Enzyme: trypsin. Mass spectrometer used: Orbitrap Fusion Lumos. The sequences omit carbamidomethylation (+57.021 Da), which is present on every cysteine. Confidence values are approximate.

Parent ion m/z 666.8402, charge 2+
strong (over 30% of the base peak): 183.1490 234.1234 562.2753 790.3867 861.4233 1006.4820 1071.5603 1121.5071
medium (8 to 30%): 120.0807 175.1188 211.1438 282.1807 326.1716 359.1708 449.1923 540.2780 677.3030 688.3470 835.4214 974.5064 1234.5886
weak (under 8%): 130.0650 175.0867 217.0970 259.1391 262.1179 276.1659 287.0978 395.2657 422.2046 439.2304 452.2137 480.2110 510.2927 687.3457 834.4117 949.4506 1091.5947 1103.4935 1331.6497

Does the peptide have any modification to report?
No.

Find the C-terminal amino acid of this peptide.
R (arginine).

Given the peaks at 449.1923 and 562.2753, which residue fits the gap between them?
The spacing of 113.0830 matches leucine or isoleucine (L/I), whose residue mass is 113.0841.

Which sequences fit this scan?
NFPLALDLGCGR
Match probability: 0.99

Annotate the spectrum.
120.0807 F immonium, 175.1188 y1, 183.1490 int(PL-CO), 211.1438 int(PL), 234.1234 a2, 262.1179 b2, 282.1807 int(PLA), 359.1708 b3, 395.2657 int(PLAL), 449.1923 y4, 510.2927 int(PLALD), 562.2753 y5, 677.3030 y6, 790.3867 y7, 861.4233 y8, 974.5064 y9, 1071.5603 y10